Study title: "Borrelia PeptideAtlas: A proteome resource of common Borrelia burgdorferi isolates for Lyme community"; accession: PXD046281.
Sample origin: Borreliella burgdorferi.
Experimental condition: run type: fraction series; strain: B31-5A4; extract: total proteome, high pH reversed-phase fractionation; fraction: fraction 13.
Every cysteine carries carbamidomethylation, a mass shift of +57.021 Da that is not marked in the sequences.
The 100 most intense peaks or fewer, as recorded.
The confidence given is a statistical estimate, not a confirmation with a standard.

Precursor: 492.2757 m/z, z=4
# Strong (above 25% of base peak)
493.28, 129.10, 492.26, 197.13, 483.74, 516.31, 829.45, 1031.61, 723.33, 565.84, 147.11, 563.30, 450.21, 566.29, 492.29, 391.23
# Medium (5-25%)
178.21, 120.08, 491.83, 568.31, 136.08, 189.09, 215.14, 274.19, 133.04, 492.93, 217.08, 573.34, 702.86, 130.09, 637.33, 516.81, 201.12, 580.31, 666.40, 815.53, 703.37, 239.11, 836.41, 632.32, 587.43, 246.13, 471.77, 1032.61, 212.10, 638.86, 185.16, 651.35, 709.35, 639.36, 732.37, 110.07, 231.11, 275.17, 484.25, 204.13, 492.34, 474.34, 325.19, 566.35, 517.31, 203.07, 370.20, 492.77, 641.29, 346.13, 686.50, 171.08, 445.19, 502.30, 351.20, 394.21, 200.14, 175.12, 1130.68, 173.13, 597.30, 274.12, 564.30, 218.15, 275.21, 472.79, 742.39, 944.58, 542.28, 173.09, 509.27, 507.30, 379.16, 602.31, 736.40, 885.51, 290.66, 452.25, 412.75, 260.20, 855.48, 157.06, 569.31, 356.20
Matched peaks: Imm-H 110.07; y1-H2O 129.10; y1-NH3 130.09; Imm-C(cam) 133.04; y1 147.11; b2 239.11; y2 275.21; internal PNI 325.19; internal SEE 346.13; internal VSEE 445.19; b4 450.21; y8++ 472.79; y4 474.34; y9-H2O++ 507.30; y9++ 516.31; y9++ isotope 516.81; y9++ 2nd isotope 517.31; b5 563.30; b5 isotope 564.30; y10++ 565.84; y10++ isotope 566.35; y5 587.43; y6 686.50; b6 723.33; y7 815.53; b7 836.41; y8 944.58; y9 1031.61; y9 isotope 1032.61; y10 1130.68
Possible identities:
  THPNICIVSEEVLAKKK, 0.99
PTMs: only the fixed ones; Precursor mass error: +1.0 ppm; Bonds covered: 13 of 16; Observed mass: 1965.074 Da; Order not fixed by the main ion series: T1-H2, P3-N4, A14-K15